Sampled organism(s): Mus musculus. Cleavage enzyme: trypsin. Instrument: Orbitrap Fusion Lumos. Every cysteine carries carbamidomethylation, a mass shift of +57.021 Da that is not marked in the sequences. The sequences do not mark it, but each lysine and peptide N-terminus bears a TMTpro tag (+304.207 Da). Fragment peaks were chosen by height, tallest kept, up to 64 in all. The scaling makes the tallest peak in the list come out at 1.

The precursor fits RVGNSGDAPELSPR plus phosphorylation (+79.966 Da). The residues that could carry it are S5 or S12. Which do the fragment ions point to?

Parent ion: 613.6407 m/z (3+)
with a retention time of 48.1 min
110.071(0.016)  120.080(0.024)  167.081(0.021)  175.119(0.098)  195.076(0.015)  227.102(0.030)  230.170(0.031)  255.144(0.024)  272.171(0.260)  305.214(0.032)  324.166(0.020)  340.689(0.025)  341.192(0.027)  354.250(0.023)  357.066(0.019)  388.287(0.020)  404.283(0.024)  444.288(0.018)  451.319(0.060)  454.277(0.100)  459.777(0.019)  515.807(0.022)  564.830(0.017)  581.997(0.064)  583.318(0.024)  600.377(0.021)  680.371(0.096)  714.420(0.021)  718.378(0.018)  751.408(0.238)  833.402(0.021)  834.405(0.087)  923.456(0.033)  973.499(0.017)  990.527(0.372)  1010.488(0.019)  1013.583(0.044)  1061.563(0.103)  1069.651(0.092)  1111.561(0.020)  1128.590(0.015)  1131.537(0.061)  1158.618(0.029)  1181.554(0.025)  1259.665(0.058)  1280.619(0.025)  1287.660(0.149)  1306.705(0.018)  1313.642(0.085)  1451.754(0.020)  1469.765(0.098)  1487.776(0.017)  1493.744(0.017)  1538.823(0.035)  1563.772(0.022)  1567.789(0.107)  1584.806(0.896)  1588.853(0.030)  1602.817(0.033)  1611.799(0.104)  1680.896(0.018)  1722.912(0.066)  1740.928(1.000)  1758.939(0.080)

S12 accounts for b_7 at 990.527, b_8 at 1061.563 and b_10 at 1287.660, which S5 cannot do. With the modification at S12, the peptide reads RVGNSGDAPELS(+79.97)PR.

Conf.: very high, 99%
Fragment assignments: {"y_1": 175.119, "y_2-NH3": 255.144, "y_2": 272.171, "cleaved tag": 305.214, "y_6-H3PO4^2": 340.689, "y_3-H3PO4": 341.192, "y_4-H3PO4": 454.277, "y_5-H3PO4": 583.318, "b_3-NH3": 600.377, "y_6-H3PO4": 680.371, "b_4-NH3": 714.420, "y_7-H3PO4": 751.408, "y_9-H3PO4": 923.456, "b_7-NH3": 973.499, "b_7": 990.527, "y_10-H3PO4": 1010.488, "b_8": 1061.563, "b_9": 1158.618, "y_12-H3PO4": 1181.554, "a_10": 1259.665, "y_13-H3PO4": 1280.619, "b_10": 1287.660, "b_12-H3PO4": 1469.765}